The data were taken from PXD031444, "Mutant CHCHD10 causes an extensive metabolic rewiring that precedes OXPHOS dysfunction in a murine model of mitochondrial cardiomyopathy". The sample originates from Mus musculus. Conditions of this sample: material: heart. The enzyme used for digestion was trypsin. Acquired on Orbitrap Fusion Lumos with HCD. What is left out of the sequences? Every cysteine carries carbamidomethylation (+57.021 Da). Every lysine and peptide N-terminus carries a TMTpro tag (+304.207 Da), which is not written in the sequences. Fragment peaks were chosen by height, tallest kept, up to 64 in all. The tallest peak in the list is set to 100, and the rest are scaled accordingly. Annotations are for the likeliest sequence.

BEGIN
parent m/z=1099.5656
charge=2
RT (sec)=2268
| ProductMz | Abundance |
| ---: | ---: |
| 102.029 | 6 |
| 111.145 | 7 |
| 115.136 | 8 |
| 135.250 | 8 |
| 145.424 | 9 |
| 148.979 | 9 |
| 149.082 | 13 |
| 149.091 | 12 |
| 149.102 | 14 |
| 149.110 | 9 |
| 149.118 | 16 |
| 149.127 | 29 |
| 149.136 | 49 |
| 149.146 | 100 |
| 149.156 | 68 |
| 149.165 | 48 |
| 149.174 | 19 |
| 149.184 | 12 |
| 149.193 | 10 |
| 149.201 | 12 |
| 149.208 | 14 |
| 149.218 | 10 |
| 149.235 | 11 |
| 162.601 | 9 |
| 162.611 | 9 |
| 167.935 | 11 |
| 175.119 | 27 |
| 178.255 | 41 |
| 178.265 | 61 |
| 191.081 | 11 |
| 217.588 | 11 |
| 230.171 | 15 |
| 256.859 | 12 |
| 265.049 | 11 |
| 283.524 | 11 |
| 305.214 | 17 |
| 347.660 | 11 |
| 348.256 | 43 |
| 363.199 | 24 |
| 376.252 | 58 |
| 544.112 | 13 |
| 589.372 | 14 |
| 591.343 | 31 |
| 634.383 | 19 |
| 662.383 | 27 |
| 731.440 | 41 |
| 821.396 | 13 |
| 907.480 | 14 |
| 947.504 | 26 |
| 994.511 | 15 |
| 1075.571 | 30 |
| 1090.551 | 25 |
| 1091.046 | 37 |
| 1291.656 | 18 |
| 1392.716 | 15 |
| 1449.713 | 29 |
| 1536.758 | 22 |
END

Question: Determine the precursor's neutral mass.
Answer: (m/z − 1.00728) × 2 = 2197.117 Da.

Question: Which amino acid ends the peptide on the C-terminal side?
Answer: It is arginine (R).

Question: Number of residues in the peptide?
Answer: It contains 19 residues.

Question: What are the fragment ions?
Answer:
- y1, 175.119
- y3, 363.199
- y5, 589.372
- y7, 731.440
- y9, 947.504
- y10, 1075.571
- y12, 1291.656
- y13, 1392.716
- y14, 1449.713
- y15, 1536.758
- b1, 376.252
- b3, 591.343
- b4, 662.383
- b7, 907.480
- b8, 994.511
- a1, 348.256
- a4, 634.383
- p-H2O++, 1090.551
- p-NH3++, 1091.046
- intact tag, 305.214

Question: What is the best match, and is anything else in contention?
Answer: ATNASGTSEQSEAALISTR 0.99

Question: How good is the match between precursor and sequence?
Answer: Calculated m/z: 1099.5646; error: +0.9 ppm.

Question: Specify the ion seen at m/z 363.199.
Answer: m/z 363.199 is labelled y3, which refers to the last 3 residues (STR), charge 1+.

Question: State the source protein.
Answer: Cardiomyopathy-associated protein 5 (Cmya5, Q70KF4), residues 3548 to 3566.

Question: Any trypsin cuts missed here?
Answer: No.